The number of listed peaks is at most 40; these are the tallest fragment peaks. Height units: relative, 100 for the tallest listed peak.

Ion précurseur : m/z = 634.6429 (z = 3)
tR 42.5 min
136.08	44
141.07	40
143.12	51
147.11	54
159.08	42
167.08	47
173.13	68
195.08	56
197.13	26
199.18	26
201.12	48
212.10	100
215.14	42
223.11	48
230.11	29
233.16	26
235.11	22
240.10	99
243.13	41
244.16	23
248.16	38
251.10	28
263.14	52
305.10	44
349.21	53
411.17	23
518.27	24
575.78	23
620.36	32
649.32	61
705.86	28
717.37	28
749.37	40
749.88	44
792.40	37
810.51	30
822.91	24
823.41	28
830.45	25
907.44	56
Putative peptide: [+57.0215]-EAFSLFDKDGDGTITTK - low; E[+57.0215]AFSLFDKDGDGTITTK - very low
The peaks do not settle the modification site.
Precursor neutral mass: 1900.907 Da
Peak annotations for the leading candidate: 147.11 = y1 | 159.08 = a1 | 173.13 = int SL-28 | 197.13 = int TI-18 | 201.12 = int SL | 215.14 = int TI | 230.11 = a2 | 235.11 = int FS | 240.10 = b2-18 | 248.16 = y2 | 349.21 = y3 | 518.27 = y10^2+ | 575.78 = y11^2+ | 620.36 = y6 | 649.32 = y12^2+ | 705.86 = y13^2+ | 749.37 = y14^2+ | 749.88 = y14^2+ M+1 | 792.40 = y8 | 822.91 = y15^2+ | 823.41 = y15^2+ M+1 | 907.44 = y9

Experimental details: Recorded for this sample: material: lung. Protein digestion was performed with trypsin. Which fragmentation method? HCD.